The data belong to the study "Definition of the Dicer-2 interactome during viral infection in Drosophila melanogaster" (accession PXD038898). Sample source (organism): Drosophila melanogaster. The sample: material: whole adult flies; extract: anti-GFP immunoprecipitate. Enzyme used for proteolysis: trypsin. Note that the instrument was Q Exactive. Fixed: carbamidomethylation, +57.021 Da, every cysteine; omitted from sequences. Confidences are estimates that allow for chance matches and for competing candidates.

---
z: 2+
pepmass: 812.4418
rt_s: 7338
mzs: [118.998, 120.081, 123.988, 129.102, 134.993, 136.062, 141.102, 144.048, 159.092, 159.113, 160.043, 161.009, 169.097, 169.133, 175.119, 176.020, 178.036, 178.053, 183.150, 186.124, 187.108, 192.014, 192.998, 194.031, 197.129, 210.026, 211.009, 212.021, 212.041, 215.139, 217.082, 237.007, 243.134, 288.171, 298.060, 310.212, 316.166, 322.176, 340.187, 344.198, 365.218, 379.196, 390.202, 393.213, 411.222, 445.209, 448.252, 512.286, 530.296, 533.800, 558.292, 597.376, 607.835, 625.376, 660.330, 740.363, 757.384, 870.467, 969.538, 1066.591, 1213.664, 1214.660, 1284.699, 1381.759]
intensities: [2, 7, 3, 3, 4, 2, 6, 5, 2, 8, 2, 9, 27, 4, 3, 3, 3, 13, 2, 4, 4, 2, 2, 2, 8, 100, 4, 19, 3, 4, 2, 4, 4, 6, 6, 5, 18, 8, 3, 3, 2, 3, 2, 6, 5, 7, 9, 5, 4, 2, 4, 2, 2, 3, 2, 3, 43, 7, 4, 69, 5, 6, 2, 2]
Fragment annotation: {"y1": 175.12, "y4": 448.25, "y6": 660.33, "y7": 757.38, "y7++": 379.20, "y8": 870.47, "y9": 969.54, "y10": 1066.59, "y10++": 533.80, "y11": 1213.66, "y12": 1284.70, "y13": 1381.76, "b2": 243.13, "b3": 340.19, "b4": 411.22, "b5": 558.29, "y7-NH3": 740.36, "b3-H2O": 322.18, "b4-H2O": 393.21, "a2": 215.14, "a5": 530.30, "internal PVI": 310.21, "internal PAF": 316.17, "internal FPV": 344.20, "internal PAFPV": 512.29, "immonium F": 120.08, "y11 isotope": 1214.66}
Putative peptide: ELPAFPVIPPDSSVR
Reliability: almost certain
Also possible: none
PTMs: none | Mass error: +1.4 ppm | Matched intensity: 45% | Bonds covered: 10 of 14 | Neutral mass: 1622.869 Da